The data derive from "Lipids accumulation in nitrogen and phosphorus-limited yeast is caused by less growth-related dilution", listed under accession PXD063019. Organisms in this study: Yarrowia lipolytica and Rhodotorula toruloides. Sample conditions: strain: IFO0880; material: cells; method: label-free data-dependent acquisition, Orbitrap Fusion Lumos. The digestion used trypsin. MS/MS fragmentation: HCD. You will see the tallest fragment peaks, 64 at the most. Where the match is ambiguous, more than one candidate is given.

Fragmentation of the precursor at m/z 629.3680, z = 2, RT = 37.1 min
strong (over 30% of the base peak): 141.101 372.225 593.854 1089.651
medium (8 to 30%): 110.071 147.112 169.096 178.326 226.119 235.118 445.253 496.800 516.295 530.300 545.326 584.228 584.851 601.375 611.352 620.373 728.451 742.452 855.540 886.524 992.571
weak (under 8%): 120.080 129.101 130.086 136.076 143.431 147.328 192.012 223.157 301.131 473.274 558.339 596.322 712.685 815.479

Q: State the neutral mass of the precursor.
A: 1256.721 Da, where the mass equals 2 times (m/z − 1.00728).

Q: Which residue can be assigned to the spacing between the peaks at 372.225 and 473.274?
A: Observed difference: 101.049. Matching residue: threonine (T). Residue mass: 101.048.

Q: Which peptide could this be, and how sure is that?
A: APPHILVGTPQK
ID confidence: secure, 99%

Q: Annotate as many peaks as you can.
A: 147.11 (y1); 372.23 (y3); 473.27 (y4); 530.30 (y5); 742.45 (y7); 855.54 (y8); 992.57 (y9); 496.80 (y9 2+); 1089.65 (y10); 545.33 (y10 2+); 593.85 (y11 2+); 169.10 (b2); 516.30 (b5); 728.45 (b7); 886.52 (b9); 130.09 (y1-NH3); 611.35 (y6-H2O); 584.85 (y11-H2O 2+); 141.10 (a2); 620.37 (precursor-H2O 2+); 226.12 (int PQ); 235.12 (int PH); 558.34 (int PPHIL); 110.07 (immonium H)

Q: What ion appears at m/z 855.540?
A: m/z 855.540 is y8: the last 8 residues (ILVGTPQK), charge 1+.

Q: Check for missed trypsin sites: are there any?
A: No site was missed.